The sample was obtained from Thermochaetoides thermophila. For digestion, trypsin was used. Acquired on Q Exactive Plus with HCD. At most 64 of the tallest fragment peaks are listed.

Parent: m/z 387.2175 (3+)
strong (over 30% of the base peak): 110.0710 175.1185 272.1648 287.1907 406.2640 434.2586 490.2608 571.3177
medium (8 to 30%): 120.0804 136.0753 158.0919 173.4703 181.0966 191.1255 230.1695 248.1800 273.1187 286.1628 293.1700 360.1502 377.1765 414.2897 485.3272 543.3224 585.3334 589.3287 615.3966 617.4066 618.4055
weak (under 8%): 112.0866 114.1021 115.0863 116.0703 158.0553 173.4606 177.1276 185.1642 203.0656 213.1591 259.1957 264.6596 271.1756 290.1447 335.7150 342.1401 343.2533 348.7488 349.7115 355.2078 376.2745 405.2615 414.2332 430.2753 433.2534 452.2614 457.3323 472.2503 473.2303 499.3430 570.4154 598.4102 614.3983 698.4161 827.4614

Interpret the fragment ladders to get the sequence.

The precursor at m/z 387.2175, charge 3+, has a neutral mass of 1158.631 Da.

Beginning at water plus a proton (19.018), read the y ions from the C-terminus:
y1 175.1185: +156.1007 = R
y2 290.1447: +115.0262 = D
y3 377.1765: +87.0318 = S
y4 490.2608: +113.0843 = L/I
y5 589.3287: +99.0679 = V
Going from the last y ion to the whole peptide (MH+): 570.31 = a gap that this step does not resolve

Beginning at a proton (1.007), read the b ions from the N-terminus:
b1 287.1907: +286.1834 = G with the terminal +229.16
b2 434.2586: +147.0679 = F
b3 571.3177: +137.0591 = H

The match is (+229.16)-GFHVLSDR (calculated mass 1158.635 Da). Telling L from I takes more than these masses.

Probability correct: 0.99
Fragment assignments:
m/z 110.0710: imm. H
m/z 434.2586: b2+
m/z 175.1185: y1+
m/z 490.2608: y4+
m/z 406.2640: a2+
m/z 571.3177: b3+
m/z 287.1907: b1+
m/z 377.1765: y3+
m/z 589.3287: y5+
m/z 543.3224: a3+
m/z 158.0919: y1-NH3+
m/z 230.1695: tag ion
m/z 286.1628: b3++
m/z 360.1502: y3-NH3+
m/z 273.1187: y2-NH3+
m/z 120.0804: imm. F
m/z 112.0866: imm. R-NH3
m/z 472.2503: y4-H2O+
m/z 185.1642: VL-CO internal
m/z 203.0656: SD internal
m/z 473.2303: y4-NH3+
m/z 259.1957: a1+
m/z 213.1591: VL internal
m/z 290.1447: y2+